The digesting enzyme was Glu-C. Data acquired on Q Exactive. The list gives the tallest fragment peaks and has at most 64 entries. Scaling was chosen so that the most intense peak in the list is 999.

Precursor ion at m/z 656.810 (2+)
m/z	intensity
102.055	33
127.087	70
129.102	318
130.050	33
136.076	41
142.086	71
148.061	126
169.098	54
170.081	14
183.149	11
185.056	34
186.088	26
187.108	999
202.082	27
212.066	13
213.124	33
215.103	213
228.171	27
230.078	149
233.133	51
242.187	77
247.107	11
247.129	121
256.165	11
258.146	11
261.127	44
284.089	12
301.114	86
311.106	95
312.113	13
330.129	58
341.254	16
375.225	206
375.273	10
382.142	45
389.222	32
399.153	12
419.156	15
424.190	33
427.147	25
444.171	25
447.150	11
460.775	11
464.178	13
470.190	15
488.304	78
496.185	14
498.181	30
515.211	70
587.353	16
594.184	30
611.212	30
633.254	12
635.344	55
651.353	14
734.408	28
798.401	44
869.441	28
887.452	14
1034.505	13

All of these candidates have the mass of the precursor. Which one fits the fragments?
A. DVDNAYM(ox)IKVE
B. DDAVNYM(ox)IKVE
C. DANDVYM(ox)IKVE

DVDNAYM(ox)IKVE, option A. The b and y ions that match come to 11 for A, 7 for B and 8 for C.

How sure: very strong, 99%
Peak identities: 148.061 -> y1, 247.129 -> y2, 375.225 -> y3, 488.304 -> y4, 635.344 -> y5, 798.401 -> y6, 869.441 -> y7, 215.103 -> b2, 330.129 -> b3, 444.171 -> b4, 515.211 -> b5, 130.050 -> y1-18, 734.408 -> y6-64, 1034.505 -> y9-64, 312.113 -> b3-18, 427.147 -> b4-17, 498.181 -> b5-17, 187.108 -> a2, 186.088 -> int. NA, 202.082 -> int. DN-28, 228.171 -> int. KV, 230.078 -> int. DN, 233.133 -> int. M(ox)I-28, 242.187 -> int. IK, 261.127 -> int. M(ox)I, 301.114 -> int. DNA, 311.106 -> int. YM(ox), 341.254 -> int. IKV, 382.142 -> int. AYM(ox), 389.222 -> int. M(ox)IK, 424.190 -> int. YM(ox)I, 464.178 -> int. DNAY, 496.185 -> int. NAYM(ox), 102.055 -> imm. E, 136.076 -> imm. Y